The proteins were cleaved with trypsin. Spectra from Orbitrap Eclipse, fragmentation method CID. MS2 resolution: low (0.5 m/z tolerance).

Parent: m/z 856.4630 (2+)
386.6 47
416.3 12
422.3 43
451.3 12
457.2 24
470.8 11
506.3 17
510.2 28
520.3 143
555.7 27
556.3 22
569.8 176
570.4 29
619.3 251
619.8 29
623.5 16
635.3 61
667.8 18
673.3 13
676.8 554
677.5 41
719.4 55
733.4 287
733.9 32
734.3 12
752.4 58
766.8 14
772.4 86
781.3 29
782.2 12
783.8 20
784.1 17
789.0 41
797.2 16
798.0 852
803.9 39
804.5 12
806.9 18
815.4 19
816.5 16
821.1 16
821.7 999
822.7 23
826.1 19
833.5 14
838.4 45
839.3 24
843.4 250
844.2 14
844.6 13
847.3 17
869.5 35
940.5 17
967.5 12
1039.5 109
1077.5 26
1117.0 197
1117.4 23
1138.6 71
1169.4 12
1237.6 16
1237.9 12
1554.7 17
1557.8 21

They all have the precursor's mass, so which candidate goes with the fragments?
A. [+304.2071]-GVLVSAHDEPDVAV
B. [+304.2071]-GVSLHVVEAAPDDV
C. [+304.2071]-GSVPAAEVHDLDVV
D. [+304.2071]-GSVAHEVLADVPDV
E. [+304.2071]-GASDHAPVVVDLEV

E, [+304.2071]-GASDHAPVVVDLEV. Matched b and y ions: 6 for A, 2 for B, 1 for C, 2 for D and 17 for E.

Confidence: secure
Marked peaks: 457.2 = y4-H2O, 520.3 = b3, 556.3 = y5-H2O, 569.8 = b9++, 619.3 = b10++, 635.3 = b4, 673.3 = y6, 676.8 = b11++, 733.4 = b12++, 772.4 = y7 or b5, 798.0 = b13++, 843.4 = b6, 869.5 = y8, 1039.5 = b8, 1077.5 = y10, 1138.6 = b9